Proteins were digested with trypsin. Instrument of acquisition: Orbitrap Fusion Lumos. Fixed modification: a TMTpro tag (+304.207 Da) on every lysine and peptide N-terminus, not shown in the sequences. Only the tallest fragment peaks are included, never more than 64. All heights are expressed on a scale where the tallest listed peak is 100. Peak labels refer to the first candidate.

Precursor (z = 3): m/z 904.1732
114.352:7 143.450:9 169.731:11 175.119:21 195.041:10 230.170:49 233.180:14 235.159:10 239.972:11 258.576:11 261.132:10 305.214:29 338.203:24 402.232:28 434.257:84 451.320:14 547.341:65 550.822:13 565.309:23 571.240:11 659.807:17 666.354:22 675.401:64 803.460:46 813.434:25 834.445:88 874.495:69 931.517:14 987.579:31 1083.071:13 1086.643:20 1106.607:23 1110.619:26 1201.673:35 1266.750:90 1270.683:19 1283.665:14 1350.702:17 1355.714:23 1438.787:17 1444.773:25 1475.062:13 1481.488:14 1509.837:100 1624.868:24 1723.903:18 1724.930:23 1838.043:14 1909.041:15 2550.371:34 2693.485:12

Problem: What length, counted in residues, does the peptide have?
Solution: The peptide is 20 residues long.

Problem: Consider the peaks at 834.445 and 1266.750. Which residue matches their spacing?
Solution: Observed 432.305, residue mass 432.302, matched to lysine (K) with a TMTpro tag.

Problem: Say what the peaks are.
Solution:
y1 +R	175.119
y5	565.309
y6 +T	666.354
y8 +PA	834.445
y9 +K	1266.750
y11 +GD	1438.787
y12 +A	1509.837
y13 +D	1624.868
b1 +E	434.257
b2 +I	547.341
b3 +Q	675.401
b4 +Q	803.460
b5 +A	874.495
b6 +L	987.579
b7 +V	1086.643
b8 +D	1201.673
b11 +AGD	1444.773
tag ion	305.214

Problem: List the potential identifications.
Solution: EIQQALVDAGDKPATFVGSR
ID confidence: confident
Close rivals: none close

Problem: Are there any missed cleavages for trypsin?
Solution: No site was missed.

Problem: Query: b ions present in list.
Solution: b1, b2, b3, b4, b5, b6, b7, b8 and b11.

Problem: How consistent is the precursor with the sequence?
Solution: A theoretical m/z of 904.1722 puts the error at +1.1 ppm.